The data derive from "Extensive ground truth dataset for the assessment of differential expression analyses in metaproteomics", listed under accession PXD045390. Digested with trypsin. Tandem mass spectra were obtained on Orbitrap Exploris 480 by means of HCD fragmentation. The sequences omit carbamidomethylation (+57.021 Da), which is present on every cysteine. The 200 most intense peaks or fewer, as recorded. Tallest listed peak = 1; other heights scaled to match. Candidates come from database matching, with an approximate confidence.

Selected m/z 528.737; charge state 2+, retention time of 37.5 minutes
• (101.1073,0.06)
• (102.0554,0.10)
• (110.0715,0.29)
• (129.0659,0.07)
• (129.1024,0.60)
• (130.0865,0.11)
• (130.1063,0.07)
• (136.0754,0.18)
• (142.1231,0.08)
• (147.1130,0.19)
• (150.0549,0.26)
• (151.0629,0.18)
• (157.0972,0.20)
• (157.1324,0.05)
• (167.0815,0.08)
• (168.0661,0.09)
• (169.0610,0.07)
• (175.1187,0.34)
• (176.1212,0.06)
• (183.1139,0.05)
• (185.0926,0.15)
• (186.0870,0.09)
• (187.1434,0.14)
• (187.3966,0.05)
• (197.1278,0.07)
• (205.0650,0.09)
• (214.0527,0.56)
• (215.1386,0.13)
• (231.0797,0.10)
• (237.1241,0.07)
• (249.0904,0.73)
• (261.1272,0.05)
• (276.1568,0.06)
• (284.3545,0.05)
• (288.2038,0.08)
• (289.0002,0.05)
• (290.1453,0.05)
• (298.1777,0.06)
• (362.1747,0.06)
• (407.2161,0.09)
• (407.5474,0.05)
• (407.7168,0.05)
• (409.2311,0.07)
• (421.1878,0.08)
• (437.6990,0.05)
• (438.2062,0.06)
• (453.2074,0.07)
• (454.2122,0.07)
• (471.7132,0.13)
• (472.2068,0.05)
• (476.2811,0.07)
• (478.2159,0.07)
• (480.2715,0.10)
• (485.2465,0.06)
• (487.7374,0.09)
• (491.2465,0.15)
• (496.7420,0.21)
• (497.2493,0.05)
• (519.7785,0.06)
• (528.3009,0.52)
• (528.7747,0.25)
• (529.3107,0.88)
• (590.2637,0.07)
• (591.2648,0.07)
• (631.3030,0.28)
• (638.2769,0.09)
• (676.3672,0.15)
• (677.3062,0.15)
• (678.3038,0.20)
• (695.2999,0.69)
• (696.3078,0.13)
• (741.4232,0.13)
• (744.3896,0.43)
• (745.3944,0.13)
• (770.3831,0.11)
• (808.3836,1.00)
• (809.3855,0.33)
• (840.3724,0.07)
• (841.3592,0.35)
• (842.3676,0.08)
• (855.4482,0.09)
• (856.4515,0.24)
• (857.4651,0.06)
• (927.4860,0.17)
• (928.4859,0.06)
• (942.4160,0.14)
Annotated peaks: 147.1130 = y1, 276.1568 = y2, 491.2465 = y4, 638.2769 = y5, 695.2999 = y6, 808.3836 = y7, 478.2159 = y8++, 249.0904 = b2, 362.1747 = b3, 129.1024 = y1-H2O, 130.0865 = y1-NH3, 237.1241 = y4-H2O++, 631.3030 = y6-CH4SO, 744.3896 = y7-CH4SO, 185.0926 = b2-CH4SO, 231.0797 = b2-H2O, 298.1777 = b3-CH4SO, 496.7420 = prec-CH4SO++, 101.1073 = K immonium, 102.0554 = E immonium, 130.1063 = y1-H2O isotope, 696.3078 = y6 isotope, 745.3944 = y7-CH4SO isotope, 809.3855 = y7 isotope
Assignment: TM(+15.99)LGM(+15.99)SQEK [99%]
Calculated monoisotopic mass: 1055.4627 Da | Observed mass: 1055.459 Da | Residues the ladder does not order: S6-Q7